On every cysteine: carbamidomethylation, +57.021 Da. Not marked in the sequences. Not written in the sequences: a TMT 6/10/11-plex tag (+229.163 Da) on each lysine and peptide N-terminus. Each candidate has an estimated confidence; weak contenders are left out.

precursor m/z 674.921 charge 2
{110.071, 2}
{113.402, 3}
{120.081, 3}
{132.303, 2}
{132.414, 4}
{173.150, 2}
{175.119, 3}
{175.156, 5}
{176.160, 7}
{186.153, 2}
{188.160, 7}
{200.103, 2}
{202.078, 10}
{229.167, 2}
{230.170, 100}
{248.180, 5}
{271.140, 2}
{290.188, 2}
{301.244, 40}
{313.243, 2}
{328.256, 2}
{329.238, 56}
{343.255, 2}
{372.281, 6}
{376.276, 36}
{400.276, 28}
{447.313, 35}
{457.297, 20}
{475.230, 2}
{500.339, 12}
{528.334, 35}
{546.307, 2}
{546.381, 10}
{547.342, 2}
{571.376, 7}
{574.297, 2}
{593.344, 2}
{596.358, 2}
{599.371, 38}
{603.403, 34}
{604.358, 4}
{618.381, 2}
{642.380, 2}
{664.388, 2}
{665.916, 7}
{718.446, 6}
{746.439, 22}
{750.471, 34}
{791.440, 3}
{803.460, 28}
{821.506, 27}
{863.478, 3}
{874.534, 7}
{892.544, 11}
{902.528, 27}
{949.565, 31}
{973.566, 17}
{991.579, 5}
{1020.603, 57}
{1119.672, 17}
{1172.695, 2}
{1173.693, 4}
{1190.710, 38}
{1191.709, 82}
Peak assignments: immonium F at 120.08, internal AGA at 200.10, whole tag at 230.17, internal AGAA at 271.14, a1 at 301.24, b1 at 329.24, a2 at 372.28, y1 at 376.28, b2 at 400.28, y2 at 447.31, b3 at 457.30, a4 at 500.34, b4 at 528.33, y3 at 546.38, a5 at 571.38, b5 at 599.37, y4 at 603.40, prec-H2O++ at 665.92, a6 at 718.45, b6 at 746.44, y5 at 750.47, b7 at 803.46, y6 at 821.51, a8 at 874.53, y7 at 892.54, b8 at 902.53, y8 at 949.57, b9 at 973.57, y9 at 1020.60
Top hit: VAGAAFGVAK - 99%
Mods: only the fixed ones
Precursor neutral mass: 1347.827 Da
Residues whose order the peaks leave open: none

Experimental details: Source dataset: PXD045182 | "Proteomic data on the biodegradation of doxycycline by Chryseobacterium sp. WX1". Biological source: Chryseobacterium sp. P567. Digested with trypsin. The measurements used Orbitrap Exploris 480 as the mass spectrometer and HCD for fragmentation.